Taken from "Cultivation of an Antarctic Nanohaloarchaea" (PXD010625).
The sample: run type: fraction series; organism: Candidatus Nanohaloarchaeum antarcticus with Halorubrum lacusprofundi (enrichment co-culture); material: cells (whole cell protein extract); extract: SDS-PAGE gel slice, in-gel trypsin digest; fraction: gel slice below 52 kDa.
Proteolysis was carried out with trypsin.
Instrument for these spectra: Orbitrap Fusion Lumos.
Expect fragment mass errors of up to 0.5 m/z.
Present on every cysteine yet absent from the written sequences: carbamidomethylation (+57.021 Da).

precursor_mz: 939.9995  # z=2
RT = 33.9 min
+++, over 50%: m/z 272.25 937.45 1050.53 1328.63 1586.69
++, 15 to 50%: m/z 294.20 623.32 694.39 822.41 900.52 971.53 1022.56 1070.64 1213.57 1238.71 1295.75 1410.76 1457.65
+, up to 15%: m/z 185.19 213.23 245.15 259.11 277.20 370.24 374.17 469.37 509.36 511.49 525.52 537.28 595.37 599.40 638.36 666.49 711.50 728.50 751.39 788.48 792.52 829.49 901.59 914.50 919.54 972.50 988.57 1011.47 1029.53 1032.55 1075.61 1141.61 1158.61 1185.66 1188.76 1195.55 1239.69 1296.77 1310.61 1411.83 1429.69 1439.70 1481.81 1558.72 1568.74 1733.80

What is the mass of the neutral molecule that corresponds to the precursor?
1877.984 Da = 2 × (m/z − 1.00728).

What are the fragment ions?
272.25 (y2); 1050.53 (b12); 971.53 (y9); 1295.75 (y13); 623.32 (b7-H2O); 1410.76 (y14); 1238.71 (y12); 900.52 (y8); 1070.64 (y10); 1022.56 (a12); 972.50 (y9 isotope); 1296.77 (y13 isotope); 1481.81 (y15); 829.49 (y7); 469.37 (b5); 1032.55 (b12-H2O); 1141.61 (y11); 1411.83 (y14 isotope); 1239.69 (y12 isotope); 213.23 (b2); 370.24 (a4 or y3-NH3); 185.19 (a2); 711.50 (y6-NH3); 901.59 (y8 isotope); 792.52 (b9-NH3); 728.50 (y6); 599.40 (y5)

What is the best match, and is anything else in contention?
VLANADGPAVAATEVIDPR
Reliability: secure

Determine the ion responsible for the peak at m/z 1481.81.
The peak at m/z 1481.81 comes from y15, that is, the last 15 residues (ADGPAVAATEVIDPR), charge 1+.

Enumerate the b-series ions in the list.
b2, b5 and b12.

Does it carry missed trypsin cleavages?
Zero.